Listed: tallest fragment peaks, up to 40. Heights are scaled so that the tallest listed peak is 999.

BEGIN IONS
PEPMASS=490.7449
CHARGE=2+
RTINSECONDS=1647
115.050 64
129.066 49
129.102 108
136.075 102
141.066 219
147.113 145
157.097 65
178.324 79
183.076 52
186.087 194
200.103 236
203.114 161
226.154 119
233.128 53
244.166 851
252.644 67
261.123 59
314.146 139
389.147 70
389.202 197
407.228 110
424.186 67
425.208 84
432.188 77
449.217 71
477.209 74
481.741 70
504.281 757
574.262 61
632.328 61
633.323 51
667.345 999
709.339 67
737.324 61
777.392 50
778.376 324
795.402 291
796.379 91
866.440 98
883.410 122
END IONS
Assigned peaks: 147.113 y1 +K, 244.166 y2 +P, 407.228 y3 +Y, 504.281 y4 +P, 252.644 y4^2, 667.345 y5 +Y, 795.402 y6 +Q, 866.440 y7 +A, 115.050 b2 +GG, 186.087 b3 +A, 314.146 b4 +Q, 477.209 b5 +Y, 574.262 b6 +P, 737.324 b7 +Y, 129.102 y1-18, 226.154 y2-18, 778.376 y6-17, 425.208 y7-17^2, 449.217 a5, 481.741 precursor-18^2, 129.066 int GA, 200.103 int AQ, 233.128 int YP-28, 261.123 int YP, 424.186 int YPY, 136.075 immonium Y
Putative IDs:
* GGAQYPYPK, almost certain
Modifications: none; Molecular formula: C46H65N11O13; Share of listed intensity explained: 79%; Neutral mass: 979.475 Da; Peptide ends: one end was not made by the enzyme

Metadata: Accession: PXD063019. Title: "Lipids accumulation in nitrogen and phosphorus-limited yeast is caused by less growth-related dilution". The study covers Yarrowia lipolytica and Rhodotorula toruloides. The sample: strain: IFO0880; material: cells; method: label-free data-dependent acquisition, Orbitrap Fusion Lumos. Proteins were digested with trypsin. For these spectra the fragmentation method was HCD.